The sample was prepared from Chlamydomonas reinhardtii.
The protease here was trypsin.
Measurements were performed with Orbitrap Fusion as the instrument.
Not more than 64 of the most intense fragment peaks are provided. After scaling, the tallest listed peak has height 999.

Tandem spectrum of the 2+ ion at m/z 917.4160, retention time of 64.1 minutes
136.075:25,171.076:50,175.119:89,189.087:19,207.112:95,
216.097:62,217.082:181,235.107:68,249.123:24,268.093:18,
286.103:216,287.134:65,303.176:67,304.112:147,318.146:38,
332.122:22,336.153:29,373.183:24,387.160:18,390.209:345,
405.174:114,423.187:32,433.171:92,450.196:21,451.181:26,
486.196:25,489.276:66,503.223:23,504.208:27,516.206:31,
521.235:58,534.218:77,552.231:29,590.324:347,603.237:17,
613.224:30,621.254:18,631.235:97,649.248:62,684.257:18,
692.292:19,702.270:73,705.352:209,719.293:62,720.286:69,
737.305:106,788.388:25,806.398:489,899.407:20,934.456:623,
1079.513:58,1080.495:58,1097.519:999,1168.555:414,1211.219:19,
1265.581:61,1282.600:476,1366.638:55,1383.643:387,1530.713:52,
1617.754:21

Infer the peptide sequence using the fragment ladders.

Precursor m/z = 917.4160, charge = 2+, neutral mass = 1832.817 Da.

y series, C-terminal end first, starting from the mass of water plus a proton (19.018):
y1 175.119: +156.101 = R
y2 303.176: +128.057 = Q
y3 390.209: +87.033 = S
y4 489.276: +99.067 = V
y5 590.324: +101.048 = T
y6 705.352: +115.028 = D
y7 806.398: +101.046 = T
y8 934.456: +128.058 = Q
y9 1097.519: +163.063 = Y
y10 1168.555: +71.036 = A
y11 1282.600: +114.045 = N
y12 1383.643: +101.043 = T
y13 1530.713: +147.070 = F
y14 1617.754: +87.041 = S
From the last y ion to the intact peptide (MH+): 216.07 = a mass that would fit D + T, or E + S

Series: b; read from: N-terminus; start: a proton (1.007):
b2 217.082: +216.075 = a mass that would fit C + L/I, or D + T, or E + S
b3 304.112: +87.030 = S
b4 451.181: +147.069 = F
b5 552.231: +101.050 = T
b7 737.305: +185.074 = a mass that would fit A + N, or G + Q

The steps fix {216.075}SFTNAYQTDTVSQR, where a mass stands for residues that they leave open.

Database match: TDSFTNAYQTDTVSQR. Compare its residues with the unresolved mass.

TD accounts for the 216.075 gap (calc. 216.075).
Calculated mass 1832.818 Da; observed 1832.817 Da.

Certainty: near certain, 99%
Fragment ions:
ion	m/z
imm(Y)	136.075
y1	175.119
a2	189.087
int SF-CO	207.112
int TN	216.097
b2	217.082
int SF	235.107
int FT	249.123
b3-H2O	286.103
int TNA	287.134
y2	303.176
b3	304.112
int SFT-H2O	318.146
int SFT	336.153
y3-NH3	373.183
y3	390.209
a4	423.187
b4-H2O	433.171
int SFTN	450.196
b4	451.181
y4	489.276
b5-H2O	534.218
b5	552.231
y5	590.324
b6-NH3	649.248
y6	705.352
b7-H2O	719.293
b7-NH3	720.286
b7	737.305
y7-H2O	788.388
y7	806.398
y8	934.456
y9-H2O	1079.513
y9-NH3	1080.495
y9	1097.519
y10	1168.555
y11-NH3	1265.581
y11	1282.600
y12	1383.643
y13	1530.713
y14	1617.754